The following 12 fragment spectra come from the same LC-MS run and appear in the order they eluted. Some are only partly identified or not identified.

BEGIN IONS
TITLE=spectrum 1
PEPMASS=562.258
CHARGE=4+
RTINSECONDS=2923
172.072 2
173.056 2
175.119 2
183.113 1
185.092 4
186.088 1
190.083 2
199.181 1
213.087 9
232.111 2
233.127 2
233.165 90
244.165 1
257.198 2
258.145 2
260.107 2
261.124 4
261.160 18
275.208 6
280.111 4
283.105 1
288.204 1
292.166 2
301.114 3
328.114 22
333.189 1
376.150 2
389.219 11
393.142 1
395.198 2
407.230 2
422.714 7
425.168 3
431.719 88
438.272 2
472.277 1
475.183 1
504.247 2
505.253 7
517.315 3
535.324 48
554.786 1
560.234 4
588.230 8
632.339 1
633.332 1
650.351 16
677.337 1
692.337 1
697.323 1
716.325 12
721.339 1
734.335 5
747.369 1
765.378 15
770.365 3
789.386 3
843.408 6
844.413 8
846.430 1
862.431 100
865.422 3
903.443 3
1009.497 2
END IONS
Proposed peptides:
1) N(deam)GQVC(cam)FSTQDHKPC(cam)NPVEK | 60%
2) NGQVC(cam)FSTQDHKPC(cam)NPVEK with an M+1 precursor | 10%
3) something unlisted | 30%
Peaks accounted for under the best match:
b2+	173.056
y2-H2O+	258.145
b3-H2O+	283.105
b3+	301.114
y4+	472.277
y9++	554.786
y13++	770.365
y7+	843.408

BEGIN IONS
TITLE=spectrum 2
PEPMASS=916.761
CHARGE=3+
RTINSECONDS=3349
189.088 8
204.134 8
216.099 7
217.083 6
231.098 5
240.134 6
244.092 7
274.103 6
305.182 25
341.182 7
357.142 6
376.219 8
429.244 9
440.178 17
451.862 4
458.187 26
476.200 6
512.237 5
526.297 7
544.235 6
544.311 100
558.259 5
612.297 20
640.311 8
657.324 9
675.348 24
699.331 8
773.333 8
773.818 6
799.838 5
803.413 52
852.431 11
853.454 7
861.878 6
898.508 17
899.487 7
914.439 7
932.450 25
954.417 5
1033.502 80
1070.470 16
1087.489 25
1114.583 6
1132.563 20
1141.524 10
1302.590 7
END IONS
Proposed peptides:
1) SEGTTPEKN(deam)AASQQDAVTEGAMPAATGK | 85%
2) something unlisted | 15%
Peaks accounted for:
a2+	189.088
y2+	204.134
int. SQ	216.099
b2+	217.083
int. TE	231.098
int. PAA	240.134
int. QD	244.092
b3+	274.103
y3+	305.182
int. PAAT	341.182
b4-H2O+	357.142
y4+	376.219
y5-H2O+	429.244
b5-H2O+	458.187
b5+	476.200
y6-H2O+	526.297
y6+	544.311
int. PEKN(deam)AA	612.297
y7+	675.348
b15++	773.333
b16-H2O++	799.838
y9+	803.413
y10-H2O+	914.439
y10+	932.450
y11+	1033.502
b11-NH3+	1070.470
b11+	1087.489
y12+	1132.563
b13+	1302.590

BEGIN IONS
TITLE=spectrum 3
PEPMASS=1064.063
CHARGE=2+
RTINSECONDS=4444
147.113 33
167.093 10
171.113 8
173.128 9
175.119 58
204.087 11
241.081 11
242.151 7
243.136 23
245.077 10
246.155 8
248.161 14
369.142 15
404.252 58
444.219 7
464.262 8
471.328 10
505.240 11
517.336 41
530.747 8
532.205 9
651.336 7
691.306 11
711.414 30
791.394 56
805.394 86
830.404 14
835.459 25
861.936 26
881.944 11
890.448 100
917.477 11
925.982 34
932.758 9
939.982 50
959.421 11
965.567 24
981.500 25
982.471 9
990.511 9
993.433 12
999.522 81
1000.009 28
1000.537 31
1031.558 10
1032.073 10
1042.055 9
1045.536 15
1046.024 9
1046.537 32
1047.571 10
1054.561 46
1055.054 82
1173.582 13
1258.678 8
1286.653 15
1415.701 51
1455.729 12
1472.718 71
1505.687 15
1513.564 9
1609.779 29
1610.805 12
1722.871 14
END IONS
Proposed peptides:
1) RTGETGVEETILEGHLGVTK with an M+1 precursor | 99%
Peaks accounted for:
y1+	147.113
int. LG	171.113
int. LE	243.136
y2+	248.161
y4+	404.252
b4+	444.219
y5+	517.336
b10++	530.747
y7+	711.414
b15++	805.394
b8+	830.404
b16++	861.936
b17-NH3++	881.944
b17++	890.448
y18-H2O++	925.982
b18++	939.982
b19-H2O++	981.500
b19++	990.511
parent-H2O++	1054.561
parent-NH3++	1055.054
b11+	1173.582
b12+	1286.653
b13+	1415.701
b14+	1472.718
b15+	1609.779
b16+	1722.871

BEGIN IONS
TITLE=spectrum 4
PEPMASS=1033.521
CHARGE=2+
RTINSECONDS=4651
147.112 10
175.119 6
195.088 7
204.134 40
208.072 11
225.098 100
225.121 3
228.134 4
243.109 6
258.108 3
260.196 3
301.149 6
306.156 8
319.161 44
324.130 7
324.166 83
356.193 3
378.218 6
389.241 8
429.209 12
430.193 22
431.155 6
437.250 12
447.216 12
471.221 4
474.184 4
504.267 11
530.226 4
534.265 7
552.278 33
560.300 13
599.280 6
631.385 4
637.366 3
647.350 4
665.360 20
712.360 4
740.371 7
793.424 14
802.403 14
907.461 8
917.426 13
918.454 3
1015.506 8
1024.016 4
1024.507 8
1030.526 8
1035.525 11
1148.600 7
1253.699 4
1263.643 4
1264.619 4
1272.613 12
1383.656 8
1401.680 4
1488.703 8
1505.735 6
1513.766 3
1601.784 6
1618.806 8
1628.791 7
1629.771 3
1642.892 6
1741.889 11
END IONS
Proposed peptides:
1) SHVLDLQNQLDNQIQN(deam)GK with an M+1 precursor | 90%
Peaks accounted for:
y1+	147.112
y2+	204.134
b2+	225.098
int. QN	243.109
y3-H2O+	301.149
b3-H2O+	306.156
y3+	319.161
b3+	324.166
int. LQN	356.193
y4-H2O+	429.209
y4-NH3+	430.193
b4+	437.250
y4+	447.216
int. DLQN	471.221
b5-H2O+	534.265
b5+	552.278
y5+	560.300
a6+	637.366
b6-H2O+	647.350
b6+	665.360
b7+	793.424
y7+	802.403
b8+	907.461
y8+	917.426
parent-H2O++	1024.016
parent-NH3++	1024.507
y9+	1030.526
b9+	1035.525
b10+	1148.600
b11+	1263.643
y11+	1272.613
y12-NH3+	1383.656
b13-NH3+	1488.703
b13+	1505.735
y13+	1513.766
b14-NH3+	1601.784
b14+	1618.806
y14+	1628.791
y15+	1741.889

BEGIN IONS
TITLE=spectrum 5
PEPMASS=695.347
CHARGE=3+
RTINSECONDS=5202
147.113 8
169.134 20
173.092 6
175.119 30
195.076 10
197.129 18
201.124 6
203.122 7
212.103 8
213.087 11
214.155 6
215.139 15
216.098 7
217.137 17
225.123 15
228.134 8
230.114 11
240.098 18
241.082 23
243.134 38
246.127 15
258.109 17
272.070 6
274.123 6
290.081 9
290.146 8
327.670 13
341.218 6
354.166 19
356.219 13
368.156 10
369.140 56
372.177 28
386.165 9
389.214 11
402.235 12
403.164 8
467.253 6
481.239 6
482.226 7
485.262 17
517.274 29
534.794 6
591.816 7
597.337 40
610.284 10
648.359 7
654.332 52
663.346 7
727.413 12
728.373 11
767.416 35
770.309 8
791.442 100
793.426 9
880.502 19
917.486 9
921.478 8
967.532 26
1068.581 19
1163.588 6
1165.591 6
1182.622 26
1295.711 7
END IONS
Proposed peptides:
1) QEQLEC(cam)LNTSLLHQVDR with an M+1 precursor | 99%
Peaks accounted for:
y1+	175.119
int. SL	201.124
int. LE-CO	215.139
int. NT	216.098
int. LE-H2O	225.123
int. LN	228.134
a2+	230.114
b2-H2O+	240.098
b2-NH3+	241.082
int. LE	243.134
int. C(cam)L-CO	246.127
b2+	258.109
int. EC(cam)-H2O	272.070
int. C(cam)L	274.123
int. EC(cam)	290.081
y2+	290.146
y5++	327.670
b3-H2O+	368.156
b3-NH3+	369.140
b3+	386.165
y3+	389.214
int. LEC(cam)	403.164
b4-H2O+	481.239
b4-NH3+	482.226
y4+	517.274
y9++	534.794
y10++	591.816
b5-H2O+	610.284
y11++	648.359
y5+	654.332
y12++	728.373
y6+	767.416
b6-H2O+	770.309
y7+	880.502
y8+	967.532
y9+	1068.581
y10-NH3+	1165.591
y10+	1182.622
y11+	1295.711

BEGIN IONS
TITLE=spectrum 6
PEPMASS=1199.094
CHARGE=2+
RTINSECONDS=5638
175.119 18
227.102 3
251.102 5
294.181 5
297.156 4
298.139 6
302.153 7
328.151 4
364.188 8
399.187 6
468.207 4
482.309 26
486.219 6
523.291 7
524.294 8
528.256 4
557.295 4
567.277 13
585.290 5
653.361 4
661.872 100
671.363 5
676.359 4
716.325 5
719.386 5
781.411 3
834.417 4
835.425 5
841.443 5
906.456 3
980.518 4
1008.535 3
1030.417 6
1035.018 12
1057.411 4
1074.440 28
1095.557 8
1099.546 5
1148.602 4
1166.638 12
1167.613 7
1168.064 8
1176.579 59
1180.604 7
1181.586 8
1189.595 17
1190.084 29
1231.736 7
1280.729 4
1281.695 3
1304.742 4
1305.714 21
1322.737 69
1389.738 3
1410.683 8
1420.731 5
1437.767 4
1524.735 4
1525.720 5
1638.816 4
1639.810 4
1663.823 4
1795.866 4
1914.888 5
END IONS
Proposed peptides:
1) TPEASVMNEDPISNLC(cam)RPPLR with an M+1 precursor | 99%
Peaks accounted for:
y1+	175.119
int. PE	227.102
int. PEA	298.139
b3+	328.151
b4+	399.187
b5-H2O+	468.207
y4+	482.309
b5+	486.219
a6+	557.295
b6-H2O+	567.277
b6+	585.290
y11-NH3++	653.361
y11++	661.872
b7+	716.325
y12++	719.386
y6-NH3+	781.411
y15++	906.456
y8-NH3+	1008.535
y18++	1035.018
b10-NH3+	1057.411
b10+	1074.440
y19++	1099.546
parent-H2O++	1189.595
parent-NH3++	1190.084
y11-NH3+	1305.714
y11+	1322.737
y12-NH3+	1420.731
y12+	1437.767
y14-NH3+	1663.823
b17+	1914.888

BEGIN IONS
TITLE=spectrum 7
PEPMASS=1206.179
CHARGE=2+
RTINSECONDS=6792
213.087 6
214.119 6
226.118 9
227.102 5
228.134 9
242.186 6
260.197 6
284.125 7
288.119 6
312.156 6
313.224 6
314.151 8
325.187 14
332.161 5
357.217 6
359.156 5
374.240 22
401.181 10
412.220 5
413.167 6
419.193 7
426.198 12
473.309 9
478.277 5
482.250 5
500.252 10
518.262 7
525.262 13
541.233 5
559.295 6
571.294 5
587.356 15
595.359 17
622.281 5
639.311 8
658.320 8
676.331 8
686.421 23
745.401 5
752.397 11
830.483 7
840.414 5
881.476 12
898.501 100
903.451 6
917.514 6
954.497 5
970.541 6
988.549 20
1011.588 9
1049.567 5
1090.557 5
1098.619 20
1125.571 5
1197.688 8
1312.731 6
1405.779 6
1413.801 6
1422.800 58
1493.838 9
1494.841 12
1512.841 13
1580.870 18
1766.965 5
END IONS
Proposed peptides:
1) IKAPSFSVSAPQVSIPDVNVNLK with an M+1 precursor | 99%
Peaks accounted for:
int. PD	213.087
int. VN	214.119
int. PQ	226.118
int. QV	228.134
b2+	242.186
y2+	260.197
int. PDV	312.156
b3+	313.224
int. PSF-H2O	314.151
int. PQV	325.187
int. PSF	332.161
y3-NH3+	357.217
y3+	374.240
int. PQVS	412.220
int. PSFS	419.193
int. PDVN	426.198
y4+	473.309
int. PSFSV	518.262
y5+	587.356
int. PDVNVN	639.311
y6+	686.421
b8+	830.483
y8-NH3+	881.476
y8+	898.501
b9+	917.514
b10-H2O+	970.541
b10+	988.549
y9+	1011.588
y20++	1049.567
y10+	1098.619
y11+	1197.688
b13+	1312.731
y13-NH3+	1405.779
y13+	1422.800
y14+	1493.838
b15-H2O+	1494.841
b15+	1512.841
y15+	1580.870
y17+	1766.965

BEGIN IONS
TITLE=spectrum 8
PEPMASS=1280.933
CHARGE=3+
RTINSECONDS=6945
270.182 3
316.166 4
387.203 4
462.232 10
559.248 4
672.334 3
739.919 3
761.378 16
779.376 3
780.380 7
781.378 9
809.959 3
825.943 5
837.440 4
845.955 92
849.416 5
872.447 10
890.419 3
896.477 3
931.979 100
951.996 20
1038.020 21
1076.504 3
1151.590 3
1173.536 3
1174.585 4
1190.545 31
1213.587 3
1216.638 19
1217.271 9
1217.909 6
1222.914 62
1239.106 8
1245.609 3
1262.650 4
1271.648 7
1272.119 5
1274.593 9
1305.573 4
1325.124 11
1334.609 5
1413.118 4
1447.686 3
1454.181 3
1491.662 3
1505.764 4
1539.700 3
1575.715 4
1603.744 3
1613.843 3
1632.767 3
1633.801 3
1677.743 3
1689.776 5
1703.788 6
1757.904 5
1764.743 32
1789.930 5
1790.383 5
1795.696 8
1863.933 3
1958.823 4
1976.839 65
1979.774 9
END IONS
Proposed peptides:
1) GDPFAALSVRPSAQPRPDPDSWGEDNWEGLEAESR with an M+2 precursor | 90%
Peaks accounted for:
int. PFA	316.166
int. PFAA	387.203
y4+	462.232
b6+	559.248
b7+	672.334
y7+	761.378
b16++	825.943
y8+	890.419
b18++	931.979
b20++	1038.020
y9+	1076.504
y10-NH3+	1173.536
b22++	1174.585
y10+	1190.545
y33+++	1222.914
parent-NH3+++	1274.593
y11+	1305.573
b25++	1325.124
y25++	1413.118
y13+	1491.662
b28++	1539.700
y28-NH3++	1575.715
y14+	1677.743
y15+	1764.743
y17-H2O+	1958.823
y17+	1976.839

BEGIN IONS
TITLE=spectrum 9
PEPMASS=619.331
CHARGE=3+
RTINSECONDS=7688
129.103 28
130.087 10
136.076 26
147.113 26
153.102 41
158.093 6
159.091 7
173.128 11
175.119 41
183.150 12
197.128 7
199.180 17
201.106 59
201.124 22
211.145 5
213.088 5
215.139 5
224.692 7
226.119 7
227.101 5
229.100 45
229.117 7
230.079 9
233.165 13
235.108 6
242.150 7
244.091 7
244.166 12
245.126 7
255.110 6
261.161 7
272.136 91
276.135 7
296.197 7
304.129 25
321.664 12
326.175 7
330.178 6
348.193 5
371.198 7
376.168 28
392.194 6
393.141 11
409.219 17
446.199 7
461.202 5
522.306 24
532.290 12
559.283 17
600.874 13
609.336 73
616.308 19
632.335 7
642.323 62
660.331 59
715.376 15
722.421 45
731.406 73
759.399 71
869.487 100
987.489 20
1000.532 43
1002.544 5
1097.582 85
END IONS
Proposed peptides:
1) RN(deam)SSLTVPMFLSLFSR | 90%
Peaks accounted for:
y1-NH3+	158.093
int. SL-CO	173.128
y1+	175.119
int. VP	197.128
int. PM-CO	201.106
int. SL	201.124
int. LT	215.139
int. PM	229.100
int. FL-CO	233.165
int. FS	235.108
y2-NH3+	245.126
b2-NH3+	255.110
int. FL	261.161
b2+	272.136
b6-H2O++	321.664
int. FLS	348.193
b7-H2O++	371.198
int. PMF	376.168
y3-NH3+	392.194
y3+	409.219
b4+	446.199
y4+	522.306
b5+	559.283
y5+	609.336
a6+	632.335
b6-H2O+	642.323
b6+	660.331
b13-H2O++	715.376
y6+	722.421
a7+	731.406
b7+	759.399
y7+	869.487
b9+	987.489
y8+	1000.532
y9+	1097.582

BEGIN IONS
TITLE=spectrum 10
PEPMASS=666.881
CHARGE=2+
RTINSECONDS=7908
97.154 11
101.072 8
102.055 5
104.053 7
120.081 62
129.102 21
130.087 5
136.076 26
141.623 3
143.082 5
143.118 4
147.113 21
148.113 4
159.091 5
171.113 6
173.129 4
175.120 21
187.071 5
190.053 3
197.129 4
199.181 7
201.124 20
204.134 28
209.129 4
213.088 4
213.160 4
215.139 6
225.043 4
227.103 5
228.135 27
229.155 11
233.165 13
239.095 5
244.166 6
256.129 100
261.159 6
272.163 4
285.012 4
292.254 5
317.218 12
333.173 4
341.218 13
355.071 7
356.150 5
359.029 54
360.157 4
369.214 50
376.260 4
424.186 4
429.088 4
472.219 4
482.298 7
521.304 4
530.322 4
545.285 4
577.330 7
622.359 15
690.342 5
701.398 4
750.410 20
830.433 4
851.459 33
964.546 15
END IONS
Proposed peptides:
1) (fo)-NILLTGATGFLGK | 90%
Peaks accounted for:
F immonium	120.081
y1-H2O+	129.102
y1-NH3+	130.087
int. LG-CO	143.118
y1+	147.113
int. LG	171.113
int. LT-H2O	197.129
y2+	204.134
int. LT	215.139
a2+	228.135
int. FL-CO	233.165
b2+	256.129
int. FL	261.159
int. LTG	272.163
y3+	317.218
a3+	341.218
b3+	369.214
b4+	482.298
y5+	521.304
y6+	622.359
y8+	750.410
y9+	851.459
y10+	964.546

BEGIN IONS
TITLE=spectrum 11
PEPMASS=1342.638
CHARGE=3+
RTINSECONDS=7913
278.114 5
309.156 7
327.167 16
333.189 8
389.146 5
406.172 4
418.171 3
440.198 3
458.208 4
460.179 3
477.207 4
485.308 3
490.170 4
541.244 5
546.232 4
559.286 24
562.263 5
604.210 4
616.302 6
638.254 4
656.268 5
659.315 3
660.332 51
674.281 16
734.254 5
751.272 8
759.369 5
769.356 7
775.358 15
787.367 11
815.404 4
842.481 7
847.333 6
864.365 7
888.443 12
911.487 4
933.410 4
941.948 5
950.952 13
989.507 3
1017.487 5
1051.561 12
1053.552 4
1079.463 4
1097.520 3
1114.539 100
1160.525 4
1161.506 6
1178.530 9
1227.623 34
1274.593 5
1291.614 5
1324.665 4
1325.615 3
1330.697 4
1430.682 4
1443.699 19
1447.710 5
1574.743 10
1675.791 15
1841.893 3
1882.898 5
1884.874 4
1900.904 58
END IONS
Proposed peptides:
1) NC(cam)SQNFLSQVLGVQN(deam)YASIPQTMTDLPELDTPESAR with an M+1 precursor | 55%
2) NC(cam)SQNFLSQVLGVQNYASIPQTMTDLPELDTPESAR with an M+2 precursor | 20%
3) NC(cam)SQNFLSQVLGVQ(deam)NYASIPQTMTDLPELDTPESAR with an M+1 precursor | 15%
Peaks accounted for under the best match:
int. PQT-H2O	309.156
int. PQT	327.167
y3+	333.189
int. PQTM	458.208
int. SQNF	477.207
b4+	490.170
y5+	559.286
b5+	604.210
y6+	660.332
int. PQTMTD	674.281
b6-NH3+	734.254
y7+	775.358
b7-NH3+	847.333
b7+	864.365
y8+	888.443
y17-H2O++	941.948
y17++	950.952
y9+	1017.487
b9+	1079.463
y10-NH3+	1097.520
y10+	1114.539
b10-H2O+	1160.525
b10-NH3+	1161.506
b10+	1178.530
y11+	1227.623
b11-NH3+	1274.593
b11+	1291.614
y12-NH3+	1325.615
b13-NH3+	1430.682
y13+	1443.699
b13+	1447.710
y14+	1574.743
y15+	1675.791
y17-H2O+	1882.898
y17+	1900.904

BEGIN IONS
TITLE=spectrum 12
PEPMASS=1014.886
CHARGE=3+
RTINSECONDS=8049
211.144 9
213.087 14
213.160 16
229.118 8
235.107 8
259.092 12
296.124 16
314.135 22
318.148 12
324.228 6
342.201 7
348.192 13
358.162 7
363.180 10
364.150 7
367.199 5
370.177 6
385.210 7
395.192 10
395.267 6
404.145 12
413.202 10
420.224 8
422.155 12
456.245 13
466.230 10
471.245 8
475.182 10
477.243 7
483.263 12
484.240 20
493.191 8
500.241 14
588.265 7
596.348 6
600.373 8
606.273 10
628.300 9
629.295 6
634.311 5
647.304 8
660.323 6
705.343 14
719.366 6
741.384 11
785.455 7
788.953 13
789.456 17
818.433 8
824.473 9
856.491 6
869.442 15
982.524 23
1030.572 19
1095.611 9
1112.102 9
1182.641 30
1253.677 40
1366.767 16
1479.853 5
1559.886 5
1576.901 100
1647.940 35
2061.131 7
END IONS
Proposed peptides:
1) LVEEYALYPDTVAPLLASILQLQHGMR with an M+2 precursor | 90%
Peaks accounted for:
int. PL	211.144
int. PD	213.087
b2+	213.160
int. VE	229.118
int. YA	235.107
int. EE	259.092
int. PDT-H2O	296.124
int. PDT	314.135
int. PLL	324.228
b3+	342.201
int. YAL	348.192
int. VEE	358.162
y3+	363.180
int. EYA	364.150
int. APLL	395.267
int. EEY-H2O	404.145
int. PDTV	413.202
int. EEY	422.155
b4+	471.245
int. PDTVA	484.240
int. EEYA	493.191
y4+	500.241
y5+	628.300
b5+	634.311
b6+	705.343
y6+	741.384
y14++	788.953
y14++ M+1	789.456
b7+	818.433
y15++	824.473
y7+	869.442
y8+	982.524
y19++	1030.572
y9+	1095.611
y20++	1112.102
y10+	1182.641
y11+	1253.677
y12+	1366.767
y13+	1479.853
y14-NH3+	1559.886
y14+	1576.901
y15+	1647.940

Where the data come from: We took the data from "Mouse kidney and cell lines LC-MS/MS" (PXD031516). Sample from Mus musculus. Sample conditions: genotype: wild type. Proteolytic enzyme: trypsin. Fragmentation used: HCD.